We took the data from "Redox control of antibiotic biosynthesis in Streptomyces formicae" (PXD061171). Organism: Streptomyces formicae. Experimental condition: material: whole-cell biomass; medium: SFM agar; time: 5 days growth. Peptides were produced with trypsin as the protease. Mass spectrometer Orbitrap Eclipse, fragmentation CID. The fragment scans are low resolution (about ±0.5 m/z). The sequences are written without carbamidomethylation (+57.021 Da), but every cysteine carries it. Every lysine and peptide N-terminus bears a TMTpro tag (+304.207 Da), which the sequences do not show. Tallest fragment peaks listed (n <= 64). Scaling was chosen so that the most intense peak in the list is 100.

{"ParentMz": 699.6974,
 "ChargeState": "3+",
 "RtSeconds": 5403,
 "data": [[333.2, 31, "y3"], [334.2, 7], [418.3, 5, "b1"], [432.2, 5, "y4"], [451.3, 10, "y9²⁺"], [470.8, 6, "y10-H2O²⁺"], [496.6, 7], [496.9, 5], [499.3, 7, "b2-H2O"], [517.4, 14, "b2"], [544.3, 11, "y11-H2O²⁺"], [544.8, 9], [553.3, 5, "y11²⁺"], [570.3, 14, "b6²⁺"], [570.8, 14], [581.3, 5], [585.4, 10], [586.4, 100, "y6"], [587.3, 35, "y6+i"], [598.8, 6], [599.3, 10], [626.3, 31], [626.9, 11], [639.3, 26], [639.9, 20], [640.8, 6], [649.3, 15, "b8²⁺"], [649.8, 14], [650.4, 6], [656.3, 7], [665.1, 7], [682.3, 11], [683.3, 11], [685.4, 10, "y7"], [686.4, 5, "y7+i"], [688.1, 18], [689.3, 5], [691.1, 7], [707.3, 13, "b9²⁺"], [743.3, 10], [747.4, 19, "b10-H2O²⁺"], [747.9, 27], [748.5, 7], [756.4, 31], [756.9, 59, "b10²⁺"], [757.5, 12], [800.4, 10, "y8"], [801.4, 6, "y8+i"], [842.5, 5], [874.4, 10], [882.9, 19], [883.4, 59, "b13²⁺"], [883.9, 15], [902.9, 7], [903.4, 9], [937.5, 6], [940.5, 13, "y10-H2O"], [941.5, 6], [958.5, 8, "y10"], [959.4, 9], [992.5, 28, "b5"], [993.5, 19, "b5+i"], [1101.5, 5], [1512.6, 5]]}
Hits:
1) IVWCEFGTDVPGVSAR 0.99
Chemical formula: C88[13C]7H146N22[15N]2O27S
Calculated monoisotopic mass: 2096.0686 Da
Share of listed intensity explained: 54%
Cleavages seen: 10 of 15
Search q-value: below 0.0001
Organism: Streptomyces formicae
Measured neutral mass: 2096.070 Da
Stretches of unproven order: W3-E5, P11-G12, S14-R16